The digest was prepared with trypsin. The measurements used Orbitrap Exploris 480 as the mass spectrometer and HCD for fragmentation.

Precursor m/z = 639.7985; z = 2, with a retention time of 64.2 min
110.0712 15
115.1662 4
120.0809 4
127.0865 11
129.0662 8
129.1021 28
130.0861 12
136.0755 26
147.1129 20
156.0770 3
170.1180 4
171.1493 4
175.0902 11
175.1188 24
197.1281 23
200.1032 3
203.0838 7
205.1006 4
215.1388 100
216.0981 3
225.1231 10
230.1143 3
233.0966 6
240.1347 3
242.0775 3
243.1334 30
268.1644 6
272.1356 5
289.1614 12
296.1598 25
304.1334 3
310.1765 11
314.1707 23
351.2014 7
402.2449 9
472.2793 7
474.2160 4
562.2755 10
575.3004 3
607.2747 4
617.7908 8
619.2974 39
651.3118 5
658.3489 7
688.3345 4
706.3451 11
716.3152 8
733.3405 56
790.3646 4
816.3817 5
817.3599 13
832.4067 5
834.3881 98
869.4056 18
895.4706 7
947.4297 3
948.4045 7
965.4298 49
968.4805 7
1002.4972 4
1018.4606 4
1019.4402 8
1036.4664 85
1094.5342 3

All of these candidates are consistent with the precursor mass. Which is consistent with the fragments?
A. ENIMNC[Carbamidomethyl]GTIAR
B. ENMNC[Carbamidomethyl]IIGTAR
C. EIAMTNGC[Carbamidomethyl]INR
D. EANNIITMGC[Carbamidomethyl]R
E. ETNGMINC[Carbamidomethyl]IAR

It's C: EIAMTNGC[Carbamidomethyl]INR. Ion types: b and y; matched: 1 for A, 1 for B, 11 for C, 1 for D and 1 for E.

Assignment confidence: 0.99
What each peak is: 175.0902 is internal-AM-CO, 175.1188 is y1, 203.0838 is internal-AM, 205.1006 is internal-MT-CO, 215.1388 is a2, 216.0981 is internal-TN, 225.1231 is b2-H2O, 233.0966 is internal-MT, 243.1334 is b2, 272.1356 is y2-NH3, 289.1614 is y2, 296.1598 is b3-H2O, 304.1334 is internal-AMT, 314.1707 is b3, 402.2449 is y3, 474.2160 is y8-H2O++, 562.2755 is y4, 619.2974 is y5, 716.3152 is y6-NH3, 733.3405 is y6, 816.3817 is y7-H2O, 817.3599 is y7-NH3, 834.3881 is y7, 948.4045 is y8-NH3, 965.4298 is y8, 1018.4606 is y9-H2O, 1019.4402 is y9-NH3, 1036.4664 is y9